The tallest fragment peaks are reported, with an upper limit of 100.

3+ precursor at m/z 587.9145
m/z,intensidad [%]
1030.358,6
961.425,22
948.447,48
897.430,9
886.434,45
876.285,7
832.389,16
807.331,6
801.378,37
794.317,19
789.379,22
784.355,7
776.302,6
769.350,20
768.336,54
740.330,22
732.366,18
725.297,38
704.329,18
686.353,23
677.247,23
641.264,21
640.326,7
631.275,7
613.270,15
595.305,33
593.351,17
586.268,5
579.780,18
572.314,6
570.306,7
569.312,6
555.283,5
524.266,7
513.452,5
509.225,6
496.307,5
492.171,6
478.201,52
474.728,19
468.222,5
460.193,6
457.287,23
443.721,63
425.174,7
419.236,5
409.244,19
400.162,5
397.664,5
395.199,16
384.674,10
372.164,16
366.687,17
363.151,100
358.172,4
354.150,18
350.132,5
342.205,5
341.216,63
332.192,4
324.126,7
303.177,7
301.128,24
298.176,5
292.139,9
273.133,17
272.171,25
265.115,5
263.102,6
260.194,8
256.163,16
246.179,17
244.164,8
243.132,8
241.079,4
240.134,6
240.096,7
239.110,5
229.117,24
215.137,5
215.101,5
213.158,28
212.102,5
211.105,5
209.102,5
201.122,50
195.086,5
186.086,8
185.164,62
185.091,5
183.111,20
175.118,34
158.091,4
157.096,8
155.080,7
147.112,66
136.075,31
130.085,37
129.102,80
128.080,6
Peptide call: HYAHTDC(triox)PGHADYVK
Estimated confidence: 0.90
Modifications: trioxidation on C7
Elemental formula: C75H104N22O26S
Precursor mass error: +0.2 ppm
Bonds covered: 12 of 14
Protein match: Elongation factor Tu, mitochondrial (Tufm, Q8BFR5)
Precursor neutral mass: 1760.722 Da
Residues whose order the peaks leave open: H1-Y2, T5-D6
Labelled peaks: {"147.11": "y1", "246.18": "y2", "409.24": "y3", "524.27": "y4", "595.31": "y5", "732.37": "y6", "366.69": "y6 2+", "789.38": "y7", "395.20": "y7 2+", "886.43": "y8", "443.72": "y8 2+", "301.13": "b2", "372.16": "b3", "509.23": "b4", "725.30": "b6", "363.15": "b6 2+", "876.29": "b7", "1030.36": "b9", "677.25": "b12 2+", "129.10": "y1-H2O", "130.09": "y1-NH3", "358.17": "y6-NH3 2+", "354.15": "b3-H2O", "273.13": "a2", "292.14": "internal PGH", "324.13": "internal HAD", "350.13": "internal ADY", "425.17": "internal AHTD", "478.20": "internal PGHAD", "641.26": "internal PGHADY", "136.08": "imm. Y"}

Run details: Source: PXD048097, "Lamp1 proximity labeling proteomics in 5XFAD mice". Sampled organism(s): Mus musculus. The protease here was trypsin. These are HCD spectra acquired on Q Exactive.